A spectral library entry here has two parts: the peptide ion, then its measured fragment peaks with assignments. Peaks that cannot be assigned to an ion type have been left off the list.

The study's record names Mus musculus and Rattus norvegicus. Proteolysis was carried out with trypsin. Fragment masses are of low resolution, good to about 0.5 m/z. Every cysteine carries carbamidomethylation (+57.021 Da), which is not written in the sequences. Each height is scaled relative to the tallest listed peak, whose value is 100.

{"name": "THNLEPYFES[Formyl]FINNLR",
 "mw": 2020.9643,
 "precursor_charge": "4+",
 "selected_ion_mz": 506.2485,
 "peakList": {"239.1": [3, "b2"], "288.2": [4, "y2"], "298.2": [21, "b5++"], "353.2": [3, "b3"], "402.3": [16, "y3"], "428.4": [15, "b7++"], "466.3": [14, "b4"], "467.4": [3, "b4 isotope"], "516.4": [100, "y4"], "517.4": [17, "y4 isotope"], "566.2": [16, "b9++"], "584.5": [21, "y9++"], "595.3": [49, "b5"], "596.4": [12, "b5 isotope"], "623.9": [9, "b10++"], "629.5": [11, "y5"], "665.8": [12, "y10++"], "697.6": [15, "b11++"], "714.6": [82, "y11++"], "855.5": [3, "b7"]}}
Confidence: 90%